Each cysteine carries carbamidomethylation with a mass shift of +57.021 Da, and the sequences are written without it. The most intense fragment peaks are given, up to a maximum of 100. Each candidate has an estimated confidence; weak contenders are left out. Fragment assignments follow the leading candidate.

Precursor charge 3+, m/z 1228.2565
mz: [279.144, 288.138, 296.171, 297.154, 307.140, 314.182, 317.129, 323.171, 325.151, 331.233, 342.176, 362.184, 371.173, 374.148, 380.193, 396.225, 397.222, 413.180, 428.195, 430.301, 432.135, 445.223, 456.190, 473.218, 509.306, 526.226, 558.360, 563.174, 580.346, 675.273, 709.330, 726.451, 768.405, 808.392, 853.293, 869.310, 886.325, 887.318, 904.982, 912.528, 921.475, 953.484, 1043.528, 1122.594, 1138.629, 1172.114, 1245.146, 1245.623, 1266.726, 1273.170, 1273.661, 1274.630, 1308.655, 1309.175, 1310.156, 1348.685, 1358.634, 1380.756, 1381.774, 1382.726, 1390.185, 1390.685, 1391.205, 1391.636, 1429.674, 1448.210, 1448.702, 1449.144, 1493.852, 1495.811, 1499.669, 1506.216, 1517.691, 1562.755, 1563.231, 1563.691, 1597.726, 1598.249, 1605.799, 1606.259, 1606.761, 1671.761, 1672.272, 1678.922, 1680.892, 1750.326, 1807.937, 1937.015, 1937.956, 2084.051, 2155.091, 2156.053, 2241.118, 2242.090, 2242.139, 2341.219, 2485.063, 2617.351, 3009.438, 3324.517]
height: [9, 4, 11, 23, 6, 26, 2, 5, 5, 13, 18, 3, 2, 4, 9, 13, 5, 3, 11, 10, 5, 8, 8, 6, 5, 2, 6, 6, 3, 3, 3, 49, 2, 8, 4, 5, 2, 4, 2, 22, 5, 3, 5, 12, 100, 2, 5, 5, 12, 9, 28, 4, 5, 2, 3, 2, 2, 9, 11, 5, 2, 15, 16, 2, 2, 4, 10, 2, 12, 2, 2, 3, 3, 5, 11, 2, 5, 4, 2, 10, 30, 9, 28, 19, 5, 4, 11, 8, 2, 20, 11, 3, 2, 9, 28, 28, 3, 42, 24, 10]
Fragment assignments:
m/z 331.23: y3 +IAK
m/z 430.30: y4 +V
m/z 558.36: y5 +Q
m/z 726.45: y7 +PA
m/z 912.53: y8 +W
m/z 1138.63: y10 +PE
m/z 1266.73: y11 +K
m/z 1380.76: y12 +N
m/z 1493.85: y13 +L
m/z 1678.92: y15 +GQ
m/z 1807.94: y16 +E
m/z 1937.02: y17 +E
m/z 2084.05: y18 +F
m/z 2155.09: y19 +A
m/z 2242.14: y20 +S
m/z 2341.22: y21 +V
m/z 1273.17: y23(2+) +GF
m/z 1308.66: y24(2+) +A
m/z 1390.19: y25(2+) +Y
m/z 1605.80: y29(2+)
m/z 342.18: b4
m/z 473.22: b5 +M
m/z 675.27: b7 +SD
m/z 3324.52: y30-NH3
m/z 325.15: b4-NH3
m/z 456.19: b5-NH3
m/z 886.33: b9-H2O
m/z 887.32: b9-NH3
m/z 314.18: a4
m/z 445.22: a5
m/z 288.14: internal-GVM
m/z 297.15: internal-PAQ
m/z 396.23: internal-PAQV
m/z 413.18: internal-PEW
m/z 432.14: internal-SDND
m/z 509.31: internal-PAQVI
m/z 580.35: internal-PAQVIA
m/z 709.33: internal-PEWPAQ
Rank 1: GQGVMSDNDYAGFVSAFEEGQLNKPEWPAQVIAK, probability 99%
Mods: none
Calculated mass: 3681.7410 Da
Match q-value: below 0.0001
Source protein: Uncharacterized protein (SMACR_05462, A0A8S8ZMA1)
Residues: 295-328

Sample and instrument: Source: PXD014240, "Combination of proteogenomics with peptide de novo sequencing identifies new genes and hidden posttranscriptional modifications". Origin (species): Sordaria macrospora. Enzyme used for proteolysis: trypsin.